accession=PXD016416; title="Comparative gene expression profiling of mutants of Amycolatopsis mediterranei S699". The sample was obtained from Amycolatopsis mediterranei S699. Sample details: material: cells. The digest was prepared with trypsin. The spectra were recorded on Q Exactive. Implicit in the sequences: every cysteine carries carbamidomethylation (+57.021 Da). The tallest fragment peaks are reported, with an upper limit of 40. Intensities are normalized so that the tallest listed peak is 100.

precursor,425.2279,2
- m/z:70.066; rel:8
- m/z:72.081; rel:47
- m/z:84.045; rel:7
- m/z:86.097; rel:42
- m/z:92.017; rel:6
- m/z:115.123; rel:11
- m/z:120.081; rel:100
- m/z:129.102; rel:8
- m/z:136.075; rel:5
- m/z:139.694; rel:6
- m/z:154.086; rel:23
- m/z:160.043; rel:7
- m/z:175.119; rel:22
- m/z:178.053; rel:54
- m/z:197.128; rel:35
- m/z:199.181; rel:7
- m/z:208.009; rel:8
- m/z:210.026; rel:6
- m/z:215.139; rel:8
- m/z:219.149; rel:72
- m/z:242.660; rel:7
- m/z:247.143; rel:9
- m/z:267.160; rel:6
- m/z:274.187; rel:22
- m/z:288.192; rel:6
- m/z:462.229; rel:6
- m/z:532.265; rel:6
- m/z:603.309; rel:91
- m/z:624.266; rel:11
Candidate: FVAEEVR [95%]
PTMs: none; Formula: C38H60N10O12; Precursor error: +2.4 ppm; Intensity explained: 57%; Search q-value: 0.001; Species: Amycolatopsis mediterranei; Order taken from the database: F1-V2, A3-E5
Annotated peaks:
ion	m/z
imm(V)	72.081
imm(E-18)	84.045
imm(F)	120.081
y1	175.119
a2	219.149
b2	247.143
y2	274.187
y5	603.309